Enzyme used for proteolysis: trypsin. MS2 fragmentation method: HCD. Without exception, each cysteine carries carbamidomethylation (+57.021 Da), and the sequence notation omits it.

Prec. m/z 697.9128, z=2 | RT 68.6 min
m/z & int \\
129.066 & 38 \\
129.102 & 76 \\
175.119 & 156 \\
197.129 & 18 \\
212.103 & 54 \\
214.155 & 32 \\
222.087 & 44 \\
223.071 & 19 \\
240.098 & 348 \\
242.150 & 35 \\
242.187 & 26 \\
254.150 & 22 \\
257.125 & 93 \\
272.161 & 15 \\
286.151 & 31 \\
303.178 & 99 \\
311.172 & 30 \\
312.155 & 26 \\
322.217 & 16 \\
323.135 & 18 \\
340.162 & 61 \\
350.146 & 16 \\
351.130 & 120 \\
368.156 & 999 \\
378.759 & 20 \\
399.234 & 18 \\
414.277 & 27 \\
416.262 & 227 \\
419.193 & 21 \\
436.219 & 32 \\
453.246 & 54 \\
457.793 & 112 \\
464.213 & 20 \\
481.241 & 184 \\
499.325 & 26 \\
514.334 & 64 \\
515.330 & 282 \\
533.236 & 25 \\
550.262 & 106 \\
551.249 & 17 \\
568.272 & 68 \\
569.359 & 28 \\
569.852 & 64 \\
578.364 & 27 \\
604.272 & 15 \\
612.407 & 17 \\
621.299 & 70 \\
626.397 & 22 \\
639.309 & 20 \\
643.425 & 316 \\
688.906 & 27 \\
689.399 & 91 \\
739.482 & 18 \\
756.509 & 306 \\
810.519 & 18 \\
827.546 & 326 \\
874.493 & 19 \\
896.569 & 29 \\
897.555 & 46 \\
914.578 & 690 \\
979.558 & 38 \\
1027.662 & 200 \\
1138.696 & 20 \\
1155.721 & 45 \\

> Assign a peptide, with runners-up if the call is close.
[Gln->pyro-Glu]-QQQLSALKVLQR
Match confidence: confident

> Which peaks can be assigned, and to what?
175.119 (y1), 212.103 (a2), 214.155 (QL-CO internal), 222.087 (b2-H2O), 223.071 (b2-NH3), 240.098 (b2), 242.150 (QL internal), 242.187 (LK internal), 254.150 (LSA-H2O internal), 257.125 (QQ internal), 272.161 (LSA internal), 286.151 (y2-NH3), 303.178 (y2), 340.162 (a3), 350.146 (b3-H2O), 351.130 (b3-NH3), 368.156 (b3), 378.759 (y6++), 399.234 (y3-NH3), 414.277 (y7++), 416.262 (y3), 453.246 (a4), 457.793 (y8++), 464.213 (b4-NH3), 481.241 (b4), 514.334 (y9++), 515.330 (y4), 550.262 (b5-H2O), 551.249 (b5-NH3), 568.272 (b5), 569.359 (y10-H2O++), 569.852 (y10-NH3++), 578.364 (y10++), 621.299 (b6-H2O), 626.397 (y5-NH3), 639.309 (b6), 643.425 (y5), 688.906 (prec-H2O++), 689.399 (prec-NH3++), 739.482 (y6-NH3), 756.509 (y6), 810.519 (y7-NH3), 827.546 (y7), 896.569 (y8-H2O), 897.555 (y8-NH3), 914.578 (y8), 979.558 (b9), 1027.662 (y9), 1138.696 (y10-NH3), 1155.721 (y10)

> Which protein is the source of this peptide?
Myosin-10 (MYH10, P35580), residues 810 to 821.

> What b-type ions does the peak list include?
b2, b3, b4, b5, b6 and b9.

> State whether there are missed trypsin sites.
Yes, 1: after K8.

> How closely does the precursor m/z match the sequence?
The theoretical m/z is 697.9094, which gives an error of +4.9 ppm.